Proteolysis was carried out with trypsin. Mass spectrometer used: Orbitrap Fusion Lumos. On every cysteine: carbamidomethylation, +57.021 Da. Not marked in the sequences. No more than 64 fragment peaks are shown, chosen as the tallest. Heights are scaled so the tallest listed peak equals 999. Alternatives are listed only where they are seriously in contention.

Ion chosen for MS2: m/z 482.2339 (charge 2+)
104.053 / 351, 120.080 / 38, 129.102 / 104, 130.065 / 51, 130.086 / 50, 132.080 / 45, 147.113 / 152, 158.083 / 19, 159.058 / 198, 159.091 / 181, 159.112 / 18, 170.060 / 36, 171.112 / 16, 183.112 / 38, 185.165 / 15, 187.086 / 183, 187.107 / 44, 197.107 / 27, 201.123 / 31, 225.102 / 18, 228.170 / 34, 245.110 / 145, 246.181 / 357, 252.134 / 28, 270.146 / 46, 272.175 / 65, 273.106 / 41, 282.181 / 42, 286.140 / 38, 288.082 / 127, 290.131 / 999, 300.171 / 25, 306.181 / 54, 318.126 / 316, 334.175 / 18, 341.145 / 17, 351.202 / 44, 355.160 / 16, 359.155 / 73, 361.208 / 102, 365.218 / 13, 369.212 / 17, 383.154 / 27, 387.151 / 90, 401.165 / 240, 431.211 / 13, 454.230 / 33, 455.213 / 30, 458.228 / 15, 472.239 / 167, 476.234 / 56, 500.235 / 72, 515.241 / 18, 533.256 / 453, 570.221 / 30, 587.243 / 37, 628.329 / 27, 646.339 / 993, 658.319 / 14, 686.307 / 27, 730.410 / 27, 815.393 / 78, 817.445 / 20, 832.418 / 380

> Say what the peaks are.
147.113 y1; 246.181 y2; 361.208 y3; 476.234 y4; 533.256 y5; 646.339 y6; 832.418 y7; 318.126 b2; 431.211 b3; 129.102 y1-18; 130.086 y1-17; 228.170 y2-18; 458.228 y4-18; 515.241 y5-18; 628.329 y6-18; 815.393 y7-17; 290.131 a2; 171.112 int(LG); 272.175 int(WL-28); 286.140 int(LGD); 288.082 int(GDD); 300.171 int(WL); 387.151 int(GDDV); 401.165 int(LGDD); 104.053 immonium M; 159.091 immonium W

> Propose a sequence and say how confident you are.
1) MWLGDDVK	99%